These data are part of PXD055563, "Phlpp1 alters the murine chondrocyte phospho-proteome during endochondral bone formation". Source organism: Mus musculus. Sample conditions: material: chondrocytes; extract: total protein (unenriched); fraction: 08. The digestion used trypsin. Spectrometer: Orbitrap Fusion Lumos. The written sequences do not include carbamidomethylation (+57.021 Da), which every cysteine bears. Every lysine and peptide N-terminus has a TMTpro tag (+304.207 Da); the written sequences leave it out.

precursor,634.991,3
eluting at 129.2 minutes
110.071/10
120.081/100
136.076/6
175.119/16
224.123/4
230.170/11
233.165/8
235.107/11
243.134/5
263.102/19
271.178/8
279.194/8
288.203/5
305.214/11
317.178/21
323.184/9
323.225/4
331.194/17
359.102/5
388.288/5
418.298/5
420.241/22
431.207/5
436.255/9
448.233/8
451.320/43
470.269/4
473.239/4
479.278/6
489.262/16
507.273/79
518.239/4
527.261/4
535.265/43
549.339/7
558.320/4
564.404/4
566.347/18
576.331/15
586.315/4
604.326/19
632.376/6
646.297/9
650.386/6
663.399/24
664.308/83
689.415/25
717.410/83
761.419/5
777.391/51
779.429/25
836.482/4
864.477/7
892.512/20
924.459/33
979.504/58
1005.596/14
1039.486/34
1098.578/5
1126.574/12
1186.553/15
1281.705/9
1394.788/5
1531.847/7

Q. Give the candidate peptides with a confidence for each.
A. DSPLFDFIESCLR
Reliability: high, 99%

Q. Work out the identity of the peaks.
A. {"immonium F": 120.081, "y1": 175.119, "FD-CO internal": 235.107, "IE internal": 243.134, "FD internal": 263.102, "y2-NH3": 271.178, "y2": 288.203, "tag ion": 305.214, "b1": 420.241, "y3-NH3": 431.207, "y3": 448.233, "PLFD internal": 473.239, "a2": 479.278, "b2-H2O": 489.262, "b2": 507.273, "y4-NH3": 518.239, "y4": 535.265, "a3": 576.331, "b3-H2O": 586.315, "b3": 604.326, "y5-H2O": 646.297, "y5": 664.308, "a4": 689.415, "b4": 717.410, "y6": 777.391, "a5": 836.482, "b5": 864.477, "y7": 924.459, "b6": 979.504, "y8": 1039.486, "a7": 1098.578, "b7": 1126.574, "y9": 1186.553}